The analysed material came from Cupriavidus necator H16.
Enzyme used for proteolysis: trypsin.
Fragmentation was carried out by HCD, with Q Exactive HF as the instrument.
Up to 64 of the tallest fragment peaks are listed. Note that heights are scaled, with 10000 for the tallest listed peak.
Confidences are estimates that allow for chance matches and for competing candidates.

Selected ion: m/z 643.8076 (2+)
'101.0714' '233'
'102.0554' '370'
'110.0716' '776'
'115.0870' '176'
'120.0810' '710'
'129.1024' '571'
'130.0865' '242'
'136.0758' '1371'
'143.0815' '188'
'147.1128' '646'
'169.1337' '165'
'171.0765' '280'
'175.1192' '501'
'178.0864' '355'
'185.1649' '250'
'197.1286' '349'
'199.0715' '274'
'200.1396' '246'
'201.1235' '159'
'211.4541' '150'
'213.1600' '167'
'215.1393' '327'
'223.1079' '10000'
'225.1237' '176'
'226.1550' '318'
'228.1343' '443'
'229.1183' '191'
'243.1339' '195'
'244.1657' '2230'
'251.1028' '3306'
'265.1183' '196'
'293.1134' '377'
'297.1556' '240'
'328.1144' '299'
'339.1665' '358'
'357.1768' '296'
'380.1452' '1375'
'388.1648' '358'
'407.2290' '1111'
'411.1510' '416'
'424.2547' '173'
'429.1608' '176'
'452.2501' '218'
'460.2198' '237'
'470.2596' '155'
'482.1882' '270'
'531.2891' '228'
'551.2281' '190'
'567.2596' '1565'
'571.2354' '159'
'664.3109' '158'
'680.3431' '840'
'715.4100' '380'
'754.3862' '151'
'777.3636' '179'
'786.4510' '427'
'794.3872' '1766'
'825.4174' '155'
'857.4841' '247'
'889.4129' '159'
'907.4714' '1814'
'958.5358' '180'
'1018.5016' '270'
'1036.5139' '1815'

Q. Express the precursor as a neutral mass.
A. Mass (neutral) 1285.601 Da, computed as (m/z − 1.00728) × 2.

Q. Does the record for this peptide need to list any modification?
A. Reportable modification: yes; carbamidomethylation on C7.

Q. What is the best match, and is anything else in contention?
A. SYELNIC(cam)YPK, high

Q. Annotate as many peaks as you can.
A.
mz,ion
147.1128,y1 +K
244.1657,y2 +P
407.2290,y3 +Y
567.2596,y4 +C(cam)
680.3431,y5 +I
794.3872,y6 +N
907.4714,y7 +L
1036.5139,y8 +E
251.1028,b2 +SY
380.1452,b3 +E
129.1024,y1-H2O
130.0865,y1-NH3
226.1550,y2-H2O
777.3636,y6-NH3
1018.5016,y8-H2O
223.1079,a2
200.1396,internal LN-CO
215.1393,internal EL-CO
225.1237,internal EL-H2O
228.1343,internal LN
243.1339,internal EL
265.1183,internal YE-CO
293.1134,internal YE
339.1665,internal ELN-H2O
357.1768,internal ELN
388.1648,internal NIC(cam)
470.2596,internal ELNI
551.2281,internal NIC(cam)Y
102.0554,imm(E)
136.0758,imm(Y)

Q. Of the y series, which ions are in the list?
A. y1, y2, y3, y4, y5, y6, y7 and y8.

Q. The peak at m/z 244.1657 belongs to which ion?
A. m/z 244.1657 is assigned as y2, that is, the last 2 residues (PK), charge 1+.

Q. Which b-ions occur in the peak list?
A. b2 and b3.

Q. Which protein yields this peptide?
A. Glutamate synthase [NADPH] large chain (gltB1, Q0K672), residues 619 to 628.